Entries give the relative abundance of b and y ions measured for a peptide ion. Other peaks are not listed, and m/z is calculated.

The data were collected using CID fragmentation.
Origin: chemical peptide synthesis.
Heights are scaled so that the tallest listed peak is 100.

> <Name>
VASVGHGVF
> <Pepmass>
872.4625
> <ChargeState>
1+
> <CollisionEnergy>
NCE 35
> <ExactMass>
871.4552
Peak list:
    m/z 459.235 intensité 11 [y4]
    m/z 516.257 intensité 13 [y5]
    m/z 551.294 intensité 25 [b6]
    m/z 608.315 intensité 28 [b7]
    m/z 615.325 intensité 8 [y6]
    m/z 702.357 intensité 16 [y7]
    m/z 707.383 intensité 100 [b8]
    m/z 773.394 intensité 2 [y8]
END

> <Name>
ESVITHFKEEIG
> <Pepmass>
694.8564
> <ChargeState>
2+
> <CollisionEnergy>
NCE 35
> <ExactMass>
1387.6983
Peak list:
    m/z 217.082 intensité 1 [b2]
    m/z 316.150 intensité 7 [b3]
    m/z 318.166 intensité 2 [y3]
    m/z 334.174 intensité 2 [b6^2]
    m/z 429.234 intensité 5 [b4]
    m/z 430.219 intensité 6 [y7^2]
    m/z 447.209 intensité 4 [y4]
    m/z 471.756 intensité 4 [b8^2]
    m/z 480.743 intensité 6 [y8^2]
    m/z 530.282 intensité 5 [b5]
    m/z 536.277 intensité 5 [b9^2]
    m/z 537.285 intensité 12 [y9^2]
    m/z 575.304 intensité 17 [y5]
    m/z 586.819 intensité 15 [y10^2]
    m/z 600.798 intensité 43 [b10^2]
    m/z 630.335 intensité 20 [y11^2]
    m/z 657.340 intensité 100 [b11^2]
    m/z 667.341 intensité 34 [b6]
    m/z 722.372 intensité 18 [y6]
    m/z 814.409 intensité 19 [b7]
    m/z 859.431 intensité 29 [y7]
    m/z 942.504 intensité 15 [b8]
    m/z 960.479 intensité 38 [y8]
    m/z 1071.547 intensité 4 [b9]
    m/z 1073.563 intensité 12 [y9]
    m/z 1172.631 intensité 1 [y10]
    m/z 1200.589 intensité 12 [b10]
END

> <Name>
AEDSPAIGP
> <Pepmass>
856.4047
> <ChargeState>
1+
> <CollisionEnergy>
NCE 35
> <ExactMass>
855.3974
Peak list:
    m/z 357.213 intensité 1 [y4]
    m/z 403.146 intensité 3 [b4]
    m/z 454.266 intensité 14 [y5]
    m/z 500.199 intensité 5 [b5]
    m/z 541.298 intensité 6 [y6]
    m/z 571.236 intensité 18 [b6]
    m/z 656.325 intensité 8 [y7]
    m/z 684.320 intensité 100 [b7]
    m/z 741.341 intensité 59 [b8]
END

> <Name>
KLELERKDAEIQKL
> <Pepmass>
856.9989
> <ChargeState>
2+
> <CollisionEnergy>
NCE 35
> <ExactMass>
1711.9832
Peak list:
    m/z 260.197 intensité 2 [y2]
    m/z 371.229 intensité 6 [b3]
    m/z 388.255 intensité 3 [y3]
    m/z 484.313 intensité 2 [b4]
    m/z 501.340 intensité 6 [y4]
    m/z 606.833 intensité 4 [b10^2]
    m/z 613.356 intensité 5 [b5]
    m/z 630.382 intensité 2 [y5]
    m/z 663.375 intensité 10 [b11^2]
    m/z 671.888 intensité 6 [y11^2]
    m/z 701.419 intensité 15 [y6]
    m/z 727.404 intensité 35 [b12^2]
    m/z 736.409 intensité 7 [y12^2]
    m/z 769.457 intensité 6 [b6]
    m/z 791.452 intensité 100 [b13^2]
    m/z 792.951 intensité 22 [y13^2]
    m/z 816.446 intensité 6 [y7]
    m/z 897.552 intensité 9 [b7]
    m/z 944.541 intensité 3 [y8]
    m/z 1012.579 intensité 32 [b8]
    m/z 1083.616 intensité 7 [b9]
    m/z 1100.642 intensité 7 [y9]
    m/z 1212.658 intensité 22 [b10]
    m/z 1229.685 intensité 2 [y10]
    m/z 1325.742 intensité 26 [b11]
    m/z 1342.769 intensité 4 [y11]
    m/z 1453.801 intensité 13 [b12]
    m/z 1471.812 intensité 1 [y12]
END

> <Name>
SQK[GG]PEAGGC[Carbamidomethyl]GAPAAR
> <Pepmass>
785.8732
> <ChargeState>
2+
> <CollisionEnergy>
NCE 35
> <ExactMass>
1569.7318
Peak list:
    m/z 414.246 intensité 16 [y4]
    m/z 458.236 intensité 48 [b3]
    m/z 485.283 intensité 2 [y5]
    m/z 542.305 intensité 5 [y6]
    m/z 678.328 intensité 53 [y13^2]
    m/z 684.331 intensité 3 [b5]
    m/z 702.335 intensité 3 [y7]
    m/z 755.368 intensité 6 [b6]
    m/z 759.357 intensité 13 [y8]
    m/z 812.390 intensité 2 [b7]
    m/z 816.378 intensité 12 [y9]
    m/z 869.411 intensité 2 [b8]
    m/z 887.415 intensité 7 [y10]
    m/z 1016.458 intensité 2 [y11]
    m/z 1029.442 intensité 2 [b9]
    m/z 1086.463 intensité 1 [b10]
    m/z 1113.511 intensité 100 [y12]
    m/z 1157.500 intensité 13 [b11]
    m/z 1325.590 intensité 1 [b13]
    m/z 1355.648 intensité 2 [y13]
    m/z 1396.627 intensité 3 [b14]
END

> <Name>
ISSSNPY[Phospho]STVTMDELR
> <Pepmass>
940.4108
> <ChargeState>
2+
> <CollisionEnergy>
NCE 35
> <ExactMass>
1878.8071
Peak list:
    m/z 288.203 intensité 2 [y2]
    m/z 417.246 intensité 4 [y3]
    m/z 489.230 intensité 10 [b5]
    m/z 532.273 intensité 9 [y4]
    m/z 663.313 intensité 9 [y5]
    m/z 696.299 intensité 42 [y11^2]
    m/z 753.321 intensité 11 [y12^2]
    m/z 764.361 intensité 47 [y6]
    m/z 796.837 intensité 4 [y13^2]
    m/z 829.313 intensité 20 [b7]
    m/z 840.353 intensité 12 [y14^2]
    m/z 863.429 intensité 9 [y7]
    m/z 883.869 intensité 4 [y15^2]
    m/z 916.345 intensité 4 [b8]
    m/z 964.477 intensité 9 [y8]
    m/z 1017.392 intensité 2 [b9]
    m/z 1051.509 intensité 16 [y9]
    m/z 1116.461 intensité 9 [b10]
    m/z 1217.509 intensité 2 [b11]
    m/z 1294.538 intensité 4 [y10]
    m/z 1348.549 intensité 3 [b12]
    m/z 1391.591 intensité 100 [y11]
    m/z 1463.576 intensité 3 [b13]
    m/z 1505.634 intensité 7 [y12]
    m/z 1592.619 intensité 1 [b14]
    m/z 1705.703 intensité 2 [b15]
END

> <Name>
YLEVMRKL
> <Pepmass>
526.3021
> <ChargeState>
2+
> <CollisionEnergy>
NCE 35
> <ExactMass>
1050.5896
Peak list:
    m/z 260.197 intensité 3 [y2]
    m/z 277.155 intensité 37 [b2]
    m/z 323.707 intensité 3 [y5^2]
    m/z 388.228 intensité 23 [y6^2]
    m/z 396.707 intensité 1 [b6^2]
    m/z 406.197 intensité 18 [b3]
    m/z 416.298 intensité 12 [y3]
    m/z 444.770 intensité 26 [y7^2]
    m/z 460.755 intensité 35 [b7^2]
    m/z 505.266 intensité 10 [b4]
    m/z 547.338 intensité 31 [y4]
    m/z 646.407 intensité 42 [y5]
    m/z 775.449 intensité 100 [y6]
    m/z 792.407 intensité 6 [b6]
    m/z 888.534 intensité 3 [y7]
    m/z 920.502 intensité 4 [b7]
END

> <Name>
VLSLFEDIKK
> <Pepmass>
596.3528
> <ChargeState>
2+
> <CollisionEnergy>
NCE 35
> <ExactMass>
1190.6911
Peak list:
    m/z 213.160 intensité 15 [b2]
    m/z 275.208 intensité 3 [y2]
    m/z 300.192 intensité 9 [b3]
    m/z 388.292 intensité 9 [y3]
    m/z 390.219 intensité 3 [y6^2]
    m/z 413.276 intensité 2 [b4]
    m/z 446.761 intensité 4 [y7^2]
    m/z 490.277 intensité 79 [y8^2]
    m/z 503.319 intensité 11 [y4]
    m/z 546.819 intensité 21 [y9^2]
    m/z 560.344 intensité 3 [b5]
    m/z 632.361 intensité 18 [y5]
    m/z 689.387 intensité 2 [b6]
    m/z 779.430 intensité 57 [y6]
    m/z 804.414 intensité 8 [b7]
    m/z 892.514 intensité 19 [y7]
    m/z 917.498 intensité 5 [b8]
    m/z 979.546 intensité 100 [y8]
    m/z 1045.593 intensité 2 [b9]
    m/z 1092.630 intensité 3 [y9]
END

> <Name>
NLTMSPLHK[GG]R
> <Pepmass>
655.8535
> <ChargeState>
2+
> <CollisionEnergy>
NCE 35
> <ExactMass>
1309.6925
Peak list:
    m/z 228.134 intensité 14 [b2]
    m/z 329.182 intensité 13 [b3]
    m/z 382.730 intensité 13 [y5^2]
    m/z 417.257 intensité 20 [y2]
    m/z 426.246 intensité 16 [y6^2]
    m/z 460.222 intensité 2 [b4]
    m/z 491.766 intensité 11 [y7^2]
    m/z 542.290 intensité 100 [y8^2]
    m/z 547.254 intensité 11 [b5]
    m/z 554.316 intensité 19 [y3]
    m/z 598.832 intensité 31 [y9^2]
    m/z 644.307 intensité 3 [b6]
    m/z 667.400 intensité 5 [y4]
    m/z 757.391 intensité 2 [b7]
    m/z 764.453 intensité 86 [y5]
    m/z 851.485 intensité 67 [y6]
    m/z 894.450 intensité 9 [b8]
    m/z 982.525 intensité 37 [y7]
    m/z 1083.573 intensité 24 [y8]
    m/z 1136.588 intensité 7 [b9]
END

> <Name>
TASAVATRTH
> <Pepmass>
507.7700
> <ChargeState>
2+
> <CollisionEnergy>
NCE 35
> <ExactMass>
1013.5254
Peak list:
    m/z 156.077 intensité 12 [y1]
    m/z 173.092 intensité 8 [b2]
    m/z 257.124 intensité 9 [y2]
    m/z 260.124 intensité 4 [b3]
    m/z 293.159 intensité 2 [y5^2]
    m/z 331.161 intensité 7 [b4]
    m/z 342.693 intensité 11 [y6^2]
    m/z 378.212 intensité 12 [y7^2]
    m/z 413.226 intensité 18 [y3]
    m/z 421.728 intensité 84 [y8^2]
    m/z 430.230 intensité 29 [b5]
    m/z 457.246 intensité 6 [y9^2]
    m/z 501.267 intensité 17 [b6]
    m/z 514.273 intensité 29 [y4]
    m/z 585.310 intensité 100 [y5]
    m/z 602.314 intensité 1 [b7]
    m/z 684.379 intensité 37 [y6]
    m/z 755.416 intensité 12 [y7]
    m/z 758.416 intensité 14 [b8]
    m/z 842.448 intensité 18 [y8]
    m/z 859.463 intensité 24 [b9]
END

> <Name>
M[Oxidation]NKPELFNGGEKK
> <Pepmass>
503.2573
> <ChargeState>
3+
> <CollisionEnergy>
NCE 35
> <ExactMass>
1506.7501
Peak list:
    m/z 147.113 intensité 4 [y1]
    m/z 231.140 intensité 2 [y4^2]
    m/z 244.120 intensité 6 [b4^2]
    m/z 259.650 intensité 4 [y5^2]
    m/z 262.086 intensité 22 [b2]
    m/z 275.208 intensité 43 [y2]
    m/z 308.642 intensité 12 [b5^2]
    m/z 316.672 intensité 22 [y6^2]
    m/z 365.184 intensité 20 [b6^2]
    m/z 390.181 intensité 43 [b3]
    m/z 404.250 intensité 4 [y3]
    m/z 438.718 intensité 41 [b7^2]
    m/z 446.748 intensité 39 [y8^2]
    m/z 461.272 intensité 22 [y4]
    m/z 487.233 intensité 39 [b4]
    m/z 495.739 intensité 10 [b8^2]
    m/z 518.293 intensité 63 [y5]
    m/z 524.250 intensité 6 [b9^2]
    m/z 552.761 intensité 10 [b10^2]
    m/z 559.796 intensité 98 [y10^2]
    m/z 616.276 intensité 49 [b5]
    m/z 617.282 intensité 43 [b11^2]
    m/z 623.843 intensité 45 [y11^2]
    m/z 632.336 intensité 100 [y6]
    m/z 680.865 intensité 20 [y12^2]
    m/z 681.330 intensité 25 [b12^2]
    m/z 729.360 intensité 61 [b6]
    m/z 779.405 intensité 24 [y7]
    m/z 876.428 intensité 20 [b7]
    m/z 892.489 intensité 6 [y8]
    m/z 990.471 intensité 2 [b8]
    m/z 1233.557 intensité 4 [b11]
END